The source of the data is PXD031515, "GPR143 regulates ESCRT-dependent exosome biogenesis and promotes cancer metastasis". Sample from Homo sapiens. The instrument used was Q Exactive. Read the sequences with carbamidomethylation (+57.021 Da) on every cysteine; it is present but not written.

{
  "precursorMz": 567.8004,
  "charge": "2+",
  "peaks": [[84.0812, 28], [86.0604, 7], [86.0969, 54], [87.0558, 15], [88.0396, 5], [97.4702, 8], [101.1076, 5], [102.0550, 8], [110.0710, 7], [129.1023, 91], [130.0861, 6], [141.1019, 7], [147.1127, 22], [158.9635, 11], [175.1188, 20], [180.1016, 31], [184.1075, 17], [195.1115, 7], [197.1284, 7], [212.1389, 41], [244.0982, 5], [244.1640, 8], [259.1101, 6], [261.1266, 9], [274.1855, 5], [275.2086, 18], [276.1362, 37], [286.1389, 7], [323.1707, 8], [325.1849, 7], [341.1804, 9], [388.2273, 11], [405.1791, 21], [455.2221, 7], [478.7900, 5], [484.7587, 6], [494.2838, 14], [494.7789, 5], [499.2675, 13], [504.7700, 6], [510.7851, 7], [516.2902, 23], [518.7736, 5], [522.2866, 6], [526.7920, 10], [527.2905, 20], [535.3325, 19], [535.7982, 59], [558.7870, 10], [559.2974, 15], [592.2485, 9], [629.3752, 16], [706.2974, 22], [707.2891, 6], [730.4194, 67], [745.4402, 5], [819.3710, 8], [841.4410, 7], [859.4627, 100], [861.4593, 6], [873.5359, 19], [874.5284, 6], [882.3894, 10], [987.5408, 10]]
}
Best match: M(ox)KETLQNVR, probability 0.99
PTMs: oxidation on M1
Share of listed intensity explained: 56%
Precursor neutral mass: 1133.586 Da
Explained peaks: 859.4627 y7; 730.4194 y6; 535.7982 precursor-CH4SO++; 86.0969 imm(L/I); 212.1389 b2-CH4SO; 276.1362 b2; 84.0812 imm(K-NH3); 516.2902 y4; 405.1791 b3; 175.1188 y1; 629.3752 y5; 559.2974 precursor-NH3++; 87.0558 imm(N); 494.2838 y8++; 499.2675 y4-NH3; 388.2273 y3; 987.5408 y8; 558.7870 precursor-H2O++; 341.1804 b3-CH4SO; 102.0550 imm(E); 841.4410 y7-H2O; 259.1101 b2-NH3; 274.1855 y2; 494.7789 y8++ isotope; 101.1076 imm(K)